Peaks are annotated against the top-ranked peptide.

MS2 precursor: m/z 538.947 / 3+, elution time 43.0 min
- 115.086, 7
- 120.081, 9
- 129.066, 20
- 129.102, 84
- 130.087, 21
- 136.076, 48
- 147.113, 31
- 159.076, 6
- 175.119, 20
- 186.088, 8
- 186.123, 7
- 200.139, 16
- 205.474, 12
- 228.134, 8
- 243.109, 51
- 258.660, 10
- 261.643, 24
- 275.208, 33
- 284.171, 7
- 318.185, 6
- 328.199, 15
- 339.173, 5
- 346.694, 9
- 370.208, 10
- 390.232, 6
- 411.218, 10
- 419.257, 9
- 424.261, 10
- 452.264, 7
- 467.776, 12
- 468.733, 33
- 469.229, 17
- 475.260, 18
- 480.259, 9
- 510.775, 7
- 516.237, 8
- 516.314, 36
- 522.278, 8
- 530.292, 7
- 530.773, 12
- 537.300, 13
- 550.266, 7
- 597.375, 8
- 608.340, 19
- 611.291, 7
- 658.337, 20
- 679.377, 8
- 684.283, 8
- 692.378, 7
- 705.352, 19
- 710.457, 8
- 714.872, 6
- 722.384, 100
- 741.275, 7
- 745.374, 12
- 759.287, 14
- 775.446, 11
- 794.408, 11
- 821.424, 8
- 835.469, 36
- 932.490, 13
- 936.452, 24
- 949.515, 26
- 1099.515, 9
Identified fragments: 129.10 -> y1-H2O, 130.09 -> y1-NH3, 136.08 -> imm Y, 147.11 -> y1, 258.66 -> y5²⁺, 261.64 -> b4²⁺, 275.21 -> y2, 318.19 -> b5²⁺, 346.69 -> b6²⁺, 370.21 -> PSGK internal, 411.22 -> b7²⁺, 419.26 -> y4, 468.73 -> b8²⁺, 516.31 -> y5, 522.28 -> b4, 550.27 -> b9²⁺, 679.38 -> y6, 692.38 -> b6, 794.41 -> y7, 821.42 -> b7, 936.45 -> b8, 1099.52 -> b9
First choice: HRLDLGEDYPSGKK
Posterior probability: 99%
Calculated mass: 1613.8162 Da
Matched intensity: 41%
Bonds covered: 9 of 13
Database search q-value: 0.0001
Organism: Homo sapiens
Precursor neutral mass: 1613.819 Da

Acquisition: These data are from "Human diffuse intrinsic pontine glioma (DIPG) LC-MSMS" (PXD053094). This one is from Homo sapiens. Sample conditions: material: anti-Flag immunoprecipitate from whole-cell lysate; extract: Flag affinity pull-down, SDS-PAGE gel bands. The protease used was trypsin. The instrument was Q Exactive HF, and the fragmentation method was HCD.